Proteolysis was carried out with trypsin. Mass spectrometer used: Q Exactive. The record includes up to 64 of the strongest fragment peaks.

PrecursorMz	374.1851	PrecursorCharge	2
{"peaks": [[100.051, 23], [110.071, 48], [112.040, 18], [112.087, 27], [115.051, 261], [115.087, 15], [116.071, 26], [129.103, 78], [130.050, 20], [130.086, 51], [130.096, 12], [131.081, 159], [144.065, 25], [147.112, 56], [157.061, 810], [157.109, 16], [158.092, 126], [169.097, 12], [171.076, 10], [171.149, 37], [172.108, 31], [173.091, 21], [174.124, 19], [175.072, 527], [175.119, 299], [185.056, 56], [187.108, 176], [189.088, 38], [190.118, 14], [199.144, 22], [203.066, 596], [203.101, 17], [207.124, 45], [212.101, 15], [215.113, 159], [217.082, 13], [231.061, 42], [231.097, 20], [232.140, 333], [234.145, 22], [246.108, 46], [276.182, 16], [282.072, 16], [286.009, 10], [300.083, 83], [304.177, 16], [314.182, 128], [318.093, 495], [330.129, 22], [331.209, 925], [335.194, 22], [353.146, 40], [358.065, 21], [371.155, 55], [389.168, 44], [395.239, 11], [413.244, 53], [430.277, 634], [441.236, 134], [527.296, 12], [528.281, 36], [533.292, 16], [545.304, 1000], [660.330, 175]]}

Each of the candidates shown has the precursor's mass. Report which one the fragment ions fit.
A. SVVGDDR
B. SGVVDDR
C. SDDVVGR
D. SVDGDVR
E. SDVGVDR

C, peptide SDDVVGR.

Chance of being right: 0.99
Peaks accounted for:
y5 545.304
y3 331.209
y4 430.277
b2 203.066
a2 175.072
b3 318.093
y2 232.140
y1 175.119
y6 660.330
y2-NH3 215.113
y3-NH3 314.182
y1-NH3 158.092
b3-H2O 300.083
b2-H2O 185.056
internal DD 231.061
internal VV-CO 171.149
y5-NH3 528.281
imm(R-NH3) 112.087
internal VV 199.144
internal DDV 330.129
y1-H2O 157.109
y5-H2O 527.296